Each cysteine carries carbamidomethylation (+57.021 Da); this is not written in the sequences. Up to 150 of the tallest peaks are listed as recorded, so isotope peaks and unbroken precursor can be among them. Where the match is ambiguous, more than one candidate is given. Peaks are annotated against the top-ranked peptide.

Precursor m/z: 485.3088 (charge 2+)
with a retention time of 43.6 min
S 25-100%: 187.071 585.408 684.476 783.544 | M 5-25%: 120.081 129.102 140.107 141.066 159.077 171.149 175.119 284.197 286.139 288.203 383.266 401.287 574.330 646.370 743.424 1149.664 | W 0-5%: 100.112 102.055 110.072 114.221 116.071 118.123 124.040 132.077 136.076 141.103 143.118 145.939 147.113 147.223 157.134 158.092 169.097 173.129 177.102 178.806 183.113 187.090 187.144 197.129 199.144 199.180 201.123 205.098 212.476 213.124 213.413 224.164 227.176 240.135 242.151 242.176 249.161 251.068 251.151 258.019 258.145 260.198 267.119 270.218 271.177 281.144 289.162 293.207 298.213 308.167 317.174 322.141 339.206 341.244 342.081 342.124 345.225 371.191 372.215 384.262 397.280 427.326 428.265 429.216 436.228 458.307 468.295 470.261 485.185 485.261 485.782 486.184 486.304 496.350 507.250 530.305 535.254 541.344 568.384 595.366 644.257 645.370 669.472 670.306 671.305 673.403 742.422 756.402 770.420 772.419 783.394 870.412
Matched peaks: 102.055 [imm E] | 158.092 [y1-NH3] | 159.077 [a2] | 171.149 [int. VV-CO] | 175.119 [y1] | 187.071 [b2] | 199.144 [int. VV] | 199.180 [int. II-CO] | 227.176 [int. II] | 258.145 [a3] | 270.218 [int. K[Propionyl]I-CO] | 271.177 [y2-NH3] | 284.197 [int. VK[Propionyl]] | 286.139 [b3] | 288.203 [y2] | 293.207 [y4++] | 298.213 [int. K[Propionyl]I] | 383.266 [int. VVK[Propionyl]] | 384.262 [y3-NH3] | 397.280 [int. VK[Propionyl]I] | 401.287 [y3] | 496.350 [int. VVK[Propionyl]I] | 568.384 [y4-NH3] | 585.408 [y4] | 684.476 [y5] | 783.544 [y6]
Possible identities:
1) GEVVK[Propionyl]IIR, probability 90%
PTMs: propionylation on K5
Chemical formula: C44H80N12O12
Precursor error: +1.2 ppm
Source protein: DNA-directed RNA polymerases I, II, and III subunit RPABC1 (RPB5, P20434)
Location: 193-200
Neutral mass: 968.603 Da

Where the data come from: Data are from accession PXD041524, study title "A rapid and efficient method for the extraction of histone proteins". The biological source of the sample is Saccharomyces cerevisiae. Digest: trypsin. The peptides were measured on Q Exactive HF.